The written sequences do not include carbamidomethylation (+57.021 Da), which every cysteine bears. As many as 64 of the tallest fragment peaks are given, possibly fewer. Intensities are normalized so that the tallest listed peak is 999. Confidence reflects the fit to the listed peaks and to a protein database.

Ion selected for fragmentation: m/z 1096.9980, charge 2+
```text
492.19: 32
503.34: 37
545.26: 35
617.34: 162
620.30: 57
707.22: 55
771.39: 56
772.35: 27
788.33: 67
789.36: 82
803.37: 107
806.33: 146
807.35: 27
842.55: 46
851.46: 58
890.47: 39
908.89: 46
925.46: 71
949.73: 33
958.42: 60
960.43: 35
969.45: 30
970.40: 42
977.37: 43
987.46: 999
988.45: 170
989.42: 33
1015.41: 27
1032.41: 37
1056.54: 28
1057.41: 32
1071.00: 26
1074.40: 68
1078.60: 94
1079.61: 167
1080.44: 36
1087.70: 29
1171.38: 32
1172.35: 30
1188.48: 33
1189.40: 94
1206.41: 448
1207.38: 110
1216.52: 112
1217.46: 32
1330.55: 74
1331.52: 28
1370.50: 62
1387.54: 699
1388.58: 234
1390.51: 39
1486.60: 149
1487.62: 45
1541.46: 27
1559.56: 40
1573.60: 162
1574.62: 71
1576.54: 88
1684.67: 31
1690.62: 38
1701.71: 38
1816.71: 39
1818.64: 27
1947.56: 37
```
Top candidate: YNVDQSVGNNDPSWNQEVK, confident, 99%
Formula: C93H137N27O35
Calculated monoisotopic mass: 2191.9770 Da
Mass error: +2.0 ppm
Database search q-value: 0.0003
Observed mass: 2191.981 Da
Residues the ladder does not order: N10-D11, E17-K19
Fragment matches: 987.46 (y8), 1387.54 (y12), 1206.41 (b11), 1388.58 (y12+i), 988.45 (y8+i), 617.34 (y5), 1573.60 (y14), 1486.60 (y13), 806.33 (b7), 1216.52 (y10), 1207.38 (b11+i), 803.37 (y6), 1189.40 (b11-NH3), 1576.54 (b14), 789.36 (b7-NH3), 1330.55 (y11), 1574.62 (y14+i), 1074.40 (b10-NH3), 788.33 (b7-H2O), 1370.50 (y12-NH3), 958.42 (y17²⁺), 851.46 (y15²⁺), 620.30 (b5), 707.22 (b6), 908.89 (y16²⁺), 1487.62 (y13+i), 977.37 (b9), 970.40 (y8-NH3), 1559.56 (b14-NH3), 1816.71 (y16), 890.47 (y7), 1390.51 (b13), 1690.62 (b15), 1701.71 (y15), 503.34 (y4), 960.43 (b9-NH3), 1188.48 (b11-H2O), 492.19 (b4), 1217.46 (y10+i), 1684.67 (y15-NH3), 969.45 (y8-H2O), 1331.52 (y11+i), 807.35 (b7+i), 1818.64 (b16), 1015.41 (y18²⁺)

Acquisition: Recorded for this sample: run type: standard; material: synthetic tryptic peptide pool. Instrument: Orbitrap Fusion ETD (fragmentation by CID). Expect fragment mass errors of up to 0.5 m/z. These are synthetic peptides, not a digest.